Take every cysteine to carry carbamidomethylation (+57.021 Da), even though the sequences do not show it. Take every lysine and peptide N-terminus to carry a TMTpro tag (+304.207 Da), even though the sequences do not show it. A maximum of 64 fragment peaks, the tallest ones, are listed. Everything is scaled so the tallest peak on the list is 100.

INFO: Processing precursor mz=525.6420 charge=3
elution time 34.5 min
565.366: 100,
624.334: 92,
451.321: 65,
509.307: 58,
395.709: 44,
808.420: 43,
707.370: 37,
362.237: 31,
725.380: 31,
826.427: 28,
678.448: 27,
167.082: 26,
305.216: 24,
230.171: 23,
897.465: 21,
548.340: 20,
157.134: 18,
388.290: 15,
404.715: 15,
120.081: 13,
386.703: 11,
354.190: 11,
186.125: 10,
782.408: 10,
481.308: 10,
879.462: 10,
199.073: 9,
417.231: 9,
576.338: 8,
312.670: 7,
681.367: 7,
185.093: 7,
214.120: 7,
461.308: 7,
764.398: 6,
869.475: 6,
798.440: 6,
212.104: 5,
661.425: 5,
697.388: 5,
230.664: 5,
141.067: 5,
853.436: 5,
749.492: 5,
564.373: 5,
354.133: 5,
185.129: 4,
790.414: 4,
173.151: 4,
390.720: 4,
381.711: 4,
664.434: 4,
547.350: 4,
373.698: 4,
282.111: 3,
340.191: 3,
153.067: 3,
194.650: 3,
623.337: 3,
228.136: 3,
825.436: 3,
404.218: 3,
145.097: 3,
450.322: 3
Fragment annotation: y2 = 565.366 | b3 = 624.334 | y1 = 451.321 | b2 = 509.307 | b5-H2O = 808.420 | b4-H2O = 707.370 | b1 = 362.237 | b4 = 725.380 | b5 = 826.427 | y3 = 678.448 | tag ion = 305.216 | b6 = 897.465 | y2-NH3 = 548.340 | internal-AI-CO = 157.134 | imm(F) = 120.081 | a2 = 481.308 | b6-H2O = 879.462 | a6 = 869.475 | a5 = 798.440 | y3-NH3 = 661.425 | a4 = 697.388 | y4 = 749.492 | internal-AI = 185.129 | y2-H2O = 547.350 | internal-IN = 228.136
Top candidate: GFDTTAINK (99%)
Modifications: only the fixed ones; Formula: C58[13C]14H117N13[15N]4O21; Precursor mass error: +5.1 ppm; Share of listed intensity explained: 68%; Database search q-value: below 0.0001; Source protein: Rho guanine nucleotide exchange factor 7 (Arhgef7, Q9ES28); Protein positions: 240-248; Observed mass: 1573.904 Da; Residues whose order the peaks leave open: none

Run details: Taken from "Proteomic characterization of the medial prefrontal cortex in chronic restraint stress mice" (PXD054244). The specimen is from Mus musculus. Digest: trypsin. Data acquired on Orbitrap Fusion Lumos.